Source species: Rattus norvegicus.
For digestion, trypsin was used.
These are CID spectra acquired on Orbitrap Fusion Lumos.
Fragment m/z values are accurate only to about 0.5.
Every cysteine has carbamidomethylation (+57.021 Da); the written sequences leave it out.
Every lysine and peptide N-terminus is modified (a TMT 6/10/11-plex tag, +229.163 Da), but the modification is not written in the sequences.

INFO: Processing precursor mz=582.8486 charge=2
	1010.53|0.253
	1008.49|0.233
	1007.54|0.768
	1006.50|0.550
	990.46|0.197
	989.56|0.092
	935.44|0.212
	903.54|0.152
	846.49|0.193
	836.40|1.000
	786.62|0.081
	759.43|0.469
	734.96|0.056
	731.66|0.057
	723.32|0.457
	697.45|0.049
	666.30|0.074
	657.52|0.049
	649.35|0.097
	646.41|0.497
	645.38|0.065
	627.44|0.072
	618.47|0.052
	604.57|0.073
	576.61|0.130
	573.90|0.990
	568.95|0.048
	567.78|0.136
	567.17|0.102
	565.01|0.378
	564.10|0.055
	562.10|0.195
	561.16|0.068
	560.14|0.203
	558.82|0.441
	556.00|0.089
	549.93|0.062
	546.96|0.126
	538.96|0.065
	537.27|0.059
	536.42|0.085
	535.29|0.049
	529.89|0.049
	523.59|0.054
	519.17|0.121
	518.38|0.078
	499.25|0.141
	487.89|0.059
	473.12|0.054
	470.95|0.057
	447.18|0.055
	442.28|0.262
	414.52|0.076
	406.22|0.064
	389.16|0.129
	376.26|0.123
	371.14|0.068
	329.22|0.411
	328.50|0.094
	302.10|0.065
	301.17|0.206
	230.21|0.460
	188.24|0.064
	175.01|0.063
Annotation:
- y1, 175.01
- a1 or y3-H2O, 301.17
- b1, 329.22
- y4-NH3, 389.16
- y4, 406.22
- b2, 442.28
- b3, 499.25
- y5, 519.17
- prec-H2O²⁺, 573.90
- a4, 618.47
- b4, 646.41
- y6-NH3, 649.35
- y6, 666.30
- y7, 723.32
- b5, 759.43
- y8, 836.40
- b6, 846.49
- b7, 903.54
- b8, 990.46
Top candidate: VIGFISGSR
Chance of being right: 99%
Lower-ranked matches: none found
PTMs: only the fixed ones; Chemical formula: C50[13C]4H90N13[15N]O14; Error: -3.3 ppm; Protein match: Uridine 5'-monophosphate synthase (Umps, A0ABK0M2N2); Species: Rattus norvegicus; Order not shown by the fragments: none